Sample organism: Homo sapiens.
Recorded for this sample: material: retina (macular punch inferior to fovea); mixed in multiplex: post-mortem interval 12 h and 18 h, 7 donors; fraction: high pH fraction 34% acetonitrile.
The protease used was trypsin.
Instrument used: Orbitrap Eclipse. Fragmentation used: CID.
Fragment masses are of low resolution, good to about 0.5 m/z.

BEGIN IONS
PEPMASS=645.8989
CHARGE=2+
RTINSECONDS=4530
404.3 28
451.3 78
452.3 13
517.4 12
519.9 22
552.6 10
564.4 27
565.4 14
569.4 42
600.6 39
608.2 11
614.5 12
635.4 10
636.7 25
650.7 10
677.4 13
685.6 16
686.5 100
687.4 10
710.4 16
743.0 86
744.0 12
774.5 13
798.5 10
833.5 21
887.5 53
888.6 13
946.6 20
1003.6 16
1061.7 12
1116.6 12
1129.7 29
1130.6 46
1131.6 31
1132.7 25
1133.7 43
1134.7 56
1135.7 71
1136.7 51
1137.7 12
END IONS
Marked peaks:
- y8, 887.5
- b1, 404.3
- precursor-H2O^2, 636.7
- b5, 833.5
- b6, 946.6
- b7, 1003.6
- b3, 677.4
- y7, 774.5
- y8 iso1, 888.6
- b8, 1116.6
- y6, 614.5
- b2, 517.4
Suggested sequence: [TMTpro]-VLC[Carbamidomethyl]GVLGLR (75%); or [TMTpro]-VLC[Carbamidomethyl]GVIGLR (15%)
Observed mass: 1289.783 Da